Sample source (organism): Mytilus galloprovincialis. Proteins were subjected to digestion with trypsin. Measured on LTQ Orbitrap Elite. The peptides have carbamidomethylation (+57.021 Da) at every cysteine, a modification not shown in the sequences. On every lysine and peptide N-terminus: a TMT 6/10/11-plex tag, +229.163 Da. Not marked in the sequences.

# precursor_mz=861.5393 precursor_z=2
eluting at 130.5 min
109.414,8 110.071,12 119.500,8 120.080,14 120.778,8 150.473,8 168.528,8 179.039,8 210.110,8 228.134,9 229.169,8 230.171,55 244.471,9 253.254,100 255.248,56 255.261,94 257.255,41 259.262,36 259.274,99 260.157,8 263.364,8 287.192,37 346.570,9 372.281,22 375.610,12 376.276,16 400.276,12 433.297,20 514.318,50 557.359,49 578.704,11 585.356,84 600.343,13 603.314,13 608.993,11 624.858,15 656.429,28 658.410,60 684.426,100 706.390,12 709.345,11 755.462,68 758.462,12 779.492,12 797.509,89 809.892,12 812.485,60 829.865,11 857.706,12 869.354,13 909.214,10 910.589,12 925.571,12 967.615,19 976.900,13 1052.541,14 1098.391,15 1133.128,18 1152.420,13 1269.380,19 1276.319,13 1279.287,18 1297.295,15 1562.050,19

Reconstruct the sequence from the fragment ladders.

The precursor, m/z 861.5393 with charge state 2+, has neutral mass 1721.064 Da.

y series (read from the C-terminus; start 19.018, water plus a proton):
y1 376.276: +357.258 = K(+229.16)
y2 433.297: +57.021 = G
y(n) 658.410: +225.113 = possibly P + Q (order not shown)
y(n) 755.462: +97.052 = P
y(n) 812.485: +57.023 = G
y(n) 925.571: +113.086 = L/I
Spacing between the final y ion and MH+: 796.50 = residues not identified by this step

b series, N-terminal residue first, counted from a proton (1.007):
b1 287.192: +286.185 = G with the terminal +229.16
b2 400.276: +113.084 = L/I
b3 514.318: +114.042 = N
b4 585.356: +71.038 = A
b5 684.426: +99.070 = V
b6 797.509: +113.083 = L/I
b7 910.589: +113.080 = L/I
b8 967.615: +57.026 = G

That gives GLNAVLLGP(225.113 Da)GK; these steps do not settle the rest. L is written for L/I.

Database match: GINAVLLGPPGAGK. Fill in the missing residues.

225.113 = PGA (calculated 225.111)
Calculated mass 1721.061 Da; observed 1721.064 Da.

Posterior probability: 0.99
Annotation: 684.426 is b5, 797.509 is b6, 585.356 is b4, 755.462 is y6, 658.410 is y5, 812.485 is y7, 230.171 is intact tag, 514.318 is b3, 557.359 is a4, 287.192 is b1, 656.429 is a5, 372.281 is a2, 433.297 is y2, 967.615 is b8, 376.276 is y1, 400.276 is b2, 910.589 is b7, 925.571 is y8, 779.492 is b6-H2O